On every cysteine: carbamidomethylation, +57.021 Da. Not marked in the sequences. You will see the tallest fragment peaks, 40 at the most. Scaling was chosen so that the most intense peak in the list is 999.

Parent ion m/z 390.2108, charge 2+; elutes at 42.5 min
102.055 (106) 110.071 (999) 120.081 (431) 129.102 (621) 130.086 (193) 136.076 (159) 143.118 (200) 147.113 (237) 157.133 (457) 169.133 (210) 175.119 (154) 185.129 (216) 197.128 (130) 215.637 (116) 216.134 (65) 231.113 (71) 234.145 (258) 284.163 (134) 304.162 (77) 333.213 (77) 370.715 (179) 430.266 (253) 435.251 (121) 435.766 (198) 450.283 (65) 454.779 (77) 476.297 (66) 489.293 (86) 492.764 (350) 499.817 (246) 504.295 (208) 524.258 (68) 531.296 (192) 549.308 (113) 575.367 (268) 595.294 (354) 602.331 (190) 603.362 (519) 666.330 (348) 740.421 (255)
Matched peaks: y1-H2O at 129.102, a2 at 157.133, y5 at 595.294, y6 at 666.330, y1 at 147.113, b2 at 185.129, y1-NH3 at 130.086, y5-CH4SO at 531.296, y6-CH4SO at 602.331, y4 at 524.258
Matches:
* LAAMM(ox)VK - 55%
* LAAM(ox)MVK - 45%
Positional isomers that this scan does not fully resolve.
Protein: Phenylalanine--tRNA ligase beta subunit (pheT, A0A6N2S8Z9) | Position in protein: 388-394 | Protein's organism: Bacteroides intestinalis | Measured neutral mass: 778.407 Da
Probable co-eluting peptide: RISFVHPVSK, charge 3, m/z 390.57; its peaks: y2 at 234.145, y3 at 333.213, y4 at 430.266, b4 at 504.295, b5 at 603.362, b6 at 740.421

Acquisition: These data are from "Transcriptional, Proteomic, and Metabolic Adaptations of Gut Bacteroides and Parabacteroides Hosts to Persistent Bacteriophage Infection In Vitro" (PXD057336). The proteins underwent trypsin digestion. For these measurements the instrument was Orbitrap Exploris 480 and fragmentation was done by HCD.